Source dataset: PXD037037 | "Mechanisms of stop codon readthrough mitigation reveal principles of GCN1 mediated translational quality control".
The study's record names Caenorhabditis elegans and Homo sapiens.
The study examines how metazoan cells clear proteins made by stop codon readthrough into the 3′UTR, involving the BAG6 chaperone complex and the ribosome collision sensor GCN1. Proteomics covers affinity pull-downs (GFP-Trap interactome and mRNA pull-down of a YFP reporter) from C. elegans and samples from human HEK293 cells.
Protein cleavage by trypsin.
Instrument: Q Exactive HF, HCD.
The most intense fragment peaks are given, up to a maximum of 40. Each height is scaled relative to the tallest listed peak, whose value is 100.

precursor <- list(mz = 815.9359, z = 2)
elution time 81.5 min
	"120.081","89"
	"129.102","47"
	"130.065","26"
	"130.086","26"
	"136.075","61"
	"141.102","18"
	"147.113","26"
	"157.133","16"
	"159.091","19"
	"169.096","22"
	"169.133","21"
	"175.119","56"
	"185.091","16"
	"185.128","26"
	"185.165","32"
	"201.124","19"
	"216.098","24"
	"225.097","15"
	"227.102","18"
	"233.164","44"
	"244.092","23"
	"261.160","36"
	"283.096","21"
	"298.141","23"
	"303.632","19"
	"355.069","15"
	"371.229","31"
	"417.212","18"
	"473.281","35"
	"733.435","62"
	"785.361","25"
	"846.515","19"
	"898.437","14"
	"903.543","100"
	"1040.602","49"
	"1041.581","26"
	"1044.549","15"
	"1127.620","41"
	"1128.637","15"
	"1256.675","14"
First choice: LFNESHGIFLGLQR
Confidence: confident
Alternatives: n/a
Theoretical neutral mass: 1629.8627 Da; Precursor error: -3.4 ppm; Cleavages seen: 9 of 13; Protein match: Nuclear pore complex protein Nup85 (NUP85, Q9BW27); Residues: 71-84; Observed mass: 1629.857 Da
Matched peaks: 903.543 = y8 | 120.081 = imm(F) | 733.435 = y6 | 175.119 = y1 | 1040.602 = y9 | 233.164 = a2 | 1127.620 = y10 | 261.160 = b2 | 473.281 = y4 | 785.361 = b7 | 216.098 = internal NE-CO | 244.092 = internal NE | 846.515 = y7 | 225.097 = internal SH | 1256.675 = y11 | 898.437 = b8